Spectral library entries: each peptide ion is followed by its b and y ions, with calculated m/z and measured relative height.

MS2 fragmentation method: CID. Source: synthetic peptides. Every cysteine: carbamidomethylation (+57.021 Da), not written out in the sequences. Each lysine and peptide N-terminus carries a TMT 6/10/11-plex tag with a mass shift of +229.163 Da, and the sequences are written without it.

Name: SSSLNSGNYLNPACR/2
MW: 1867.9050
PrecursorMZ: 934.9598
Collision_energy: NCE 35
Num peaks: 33
317.202 9 b_1
335.150 3 y_2
404.234 12 b_2
406.187 2 y_3
447.219 1 y_7^2
491.266 26 b_3
503.239 60 y_4
504.240 9 y_8^2
576.267 12 y_10^2
604.350 26 b_4
617.282 37 y_5
689.830 1 y_12^2
718.393 38 b_5
730.366 23 y_6
733.346 2 y_13^2
776.862 1 y_14^2
805.425 19 b_6
862.447 14 b_7
893.430 23 y_7
976.490 27 b_8
1007.473 10 y_8
1064.494 29 y_9
1139.553 35 b_9
1151.526 36 y_10
1252.637 47 b_10
1265.569 51 y_11
1366.680 100 b_11
1378.653 18 y_12
1463.733 1 b_12
1465.685 19 y_13
1534.770 8 b_13
1552.717 28 y_14
1694.801 18 b_14

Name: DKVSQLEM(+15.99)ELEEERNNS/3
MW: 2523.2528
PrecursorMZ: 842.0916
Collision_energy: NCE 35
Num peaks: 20
345.197 29 b_1
444.781 14 b_4^2
490.237 29 y_4
508.811 57 b_5^2
565.353 57 b_6^2
619.279 57 y_5
629.874 100 b_7^2
703.392 29 b_8^2
748.322 57 y_6
767.913 86 b_9^2
801.523 43 b_3
824.455 71 b_10^2
877.365 43 y_7
888.555 43 b_4
953.498 57 b_12^2
990.449 43 y_8
1018.019 29 b_13^2
1090.539 43 y_16^2
1119.491 29 y_9
1153.091 43 b_15^2

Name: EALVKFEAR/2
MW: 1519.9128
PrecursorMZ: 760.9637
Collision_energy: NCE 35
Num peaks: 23
246.156 42 y_2
359.213 30 b_1
375.199 3 y_3
430.250 32 b_2
440.266 2 y_5^2
489.800 4 y_6^2
500.334 12 b_5^2
522.267 11 y_4
543.334 36 b_3
546.342 6 y_7^2
573.868 15 b_6^2
581.861 73 y_8^2
638.389 52 b_7^2
642.402 25 b_4
673.908 45 b_8^2
879.525 34 y_5
978.593 32 y_6
999.660 19 b_5
1091.677 23 y_7
1146.729 17 b_6
1162.715 42 y_8
1275.771 100 b_7
1346.808 28 b_8

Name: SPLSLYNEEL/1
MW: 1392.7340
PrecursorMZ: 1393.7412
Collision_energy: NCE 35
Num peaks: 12
504.230 3 y_4
527.339 45 b_3
614.371 63 b_4
667.293 1 y_5
727.455 66 b_5
780.377 3 y_6
867.409 7 y_7
890.518 73 b_6
1004.561 62 b_7
1077.546 66 y_9
1133.604 89 b_8
1262.647 100 b_9